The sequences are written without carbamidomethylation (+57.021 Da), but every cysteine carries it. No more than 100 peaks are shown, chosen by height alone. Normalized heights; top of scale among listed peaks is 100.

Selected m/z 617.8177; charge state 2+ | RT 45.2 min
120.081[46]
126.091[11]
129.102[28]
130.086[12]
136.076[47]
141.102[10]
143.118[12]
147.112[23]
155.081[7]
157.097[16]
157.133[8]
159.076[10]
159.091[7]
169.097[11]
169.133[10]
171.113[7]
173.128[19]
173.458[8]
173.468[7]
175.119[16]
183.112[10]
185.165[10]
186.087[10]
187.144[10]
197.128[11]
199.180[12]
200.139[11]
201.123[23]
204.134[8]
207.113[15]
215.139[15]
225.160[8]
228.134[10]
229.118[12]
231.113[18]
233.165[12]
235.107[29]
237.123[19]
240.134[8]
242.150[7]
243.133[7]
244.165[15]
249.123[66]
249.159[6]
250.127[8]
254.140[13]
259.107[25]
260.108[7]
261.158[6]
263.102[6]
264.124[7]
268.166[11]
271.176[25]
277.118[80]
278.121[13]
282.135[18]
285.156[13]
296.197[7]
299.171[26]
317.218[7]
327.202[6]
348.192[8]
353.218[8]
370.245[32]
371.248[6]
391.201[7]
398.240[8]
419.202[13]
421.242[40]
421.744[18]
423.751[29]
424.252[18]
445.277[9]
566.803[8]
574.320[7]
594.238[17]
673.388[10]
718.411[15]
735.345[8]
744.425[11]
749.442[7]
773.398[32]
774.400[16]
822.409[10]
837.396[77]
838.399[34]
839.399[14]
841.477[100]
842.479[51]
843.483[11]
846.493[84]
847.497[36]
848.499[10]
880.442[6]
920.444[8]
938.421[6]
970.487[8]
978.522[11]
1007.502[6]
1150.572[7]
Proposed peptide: VGAGLPYWM(+15.99)PK
Confidence: 99%
Modified residues: oxidation on M9
Share of listed intensity explained: 25%
Backbone bonds with an ion: 7 of 10
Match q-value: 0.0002
Measured neutral mass: 1233.621 Da
Order taken from the database: V1-G2, P6-W8
Peak labels:
129.102 → a2
130.086 → y1-NH3
136.076 → imm(Y)
147.112 → y1
157.097 → b2
159.091 → imm(W)
200.139 → a3
228.134 → b3
244.165 → y2
285.156 → b4
327.202 → y3-CH4SO
370.245 → a5
371.248 → a5 iso1
391.201 → y3
398.240 → b5
419.202 → y6++
773.398 → y6-CH4SO
774.400 → y6-CH4SO iso1
837.396 → y6
838.399 → y6 iso1
839.399 → y6 iso2
1007.502 → y8

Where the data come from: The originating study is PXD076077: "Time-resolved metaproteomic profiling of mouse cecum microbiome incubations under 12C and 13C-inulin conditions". Digestion of the proteins employed trypsin. How were the spectra acquired? On Orbitrap Fusion, using HCD.